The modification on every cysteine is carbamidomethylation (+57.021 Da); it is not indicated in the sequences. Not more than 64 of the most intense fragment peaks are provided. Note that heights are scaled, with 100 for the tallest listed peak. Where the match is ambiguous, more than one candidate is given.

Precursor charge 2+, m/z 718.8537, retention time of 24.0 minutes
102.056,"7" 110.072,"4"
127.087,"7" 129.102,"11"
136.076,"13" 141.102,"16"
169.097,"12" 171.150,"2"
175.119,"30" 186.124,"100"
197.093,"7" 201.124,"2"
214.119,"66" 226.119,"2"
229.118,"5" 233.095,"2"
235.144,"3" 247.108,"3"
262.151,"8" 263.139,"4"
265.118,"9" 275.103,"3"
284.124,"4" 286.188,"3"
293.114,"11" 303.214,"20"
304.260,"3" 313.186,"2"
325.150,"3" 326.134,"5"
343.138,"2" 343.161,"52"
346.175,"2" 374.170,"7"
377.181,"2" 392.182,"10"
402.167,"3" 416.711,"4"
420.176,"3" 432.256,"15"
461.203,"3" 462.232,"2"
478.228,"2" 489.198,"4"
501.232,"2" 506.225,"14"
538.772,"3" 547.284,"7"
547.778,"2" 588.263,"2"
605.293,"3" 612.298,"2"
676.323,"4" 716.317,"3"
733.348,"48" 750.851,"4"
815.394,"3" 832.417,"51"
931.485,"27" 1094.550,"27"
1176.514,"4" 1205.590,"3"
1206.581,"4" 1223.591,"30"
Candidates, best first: {"NVEYVVGEDEKR": "99%"}
Precursor mass error: -1.0 ppm | Bond coverage: 10 of 11 | Precursor neutral mass: 1435.693 Da | Order taken from the database: N1-V2
Peak identities: Imm-E (102.056), Imm-Y (136.076), y1 (175.119), a2 (186.124), b2-NH3 (197.093), internal-VE-CO (201.124), b2 (214.119), internal-VE (229.118), internal-YV-CO (235.144), internal-YV (263.139), internal-EY-CO (265.118), internal-EY-H2O (275.103), y2-NH3 (286.188), internal-EY (293.114), y2 (303.214), b3-H2O (325.150), b3-NH3 (326.134), b3 (343.161), internal-VEY-H2O (374.170), internal-VEY (392.182), y7(2+) (416.711), y3 (432.256), a4 (478.228), b4-NH3 (489.198), b4 (506.225), y9-H2O(2+) (538.772), y4 (547.284), y9(2+) (547.778), b5-NH3 (588.263), b5 (605.293), y10(2+) (612.298), y5 (676.323), y6-NH3 (716.317), y6 (733.348), y7-NH3 (815.394), y7 (832.417), y8 (931.485), y9 (1094.550), y10-H2O (1205.590), y10 (1223.591)

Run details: The sample originates from Macrostomum lignano. Conditions of this sample: strain: DV1. Cleaved with trypsin. Data were collected with HCD fragmentation on Q Exactive.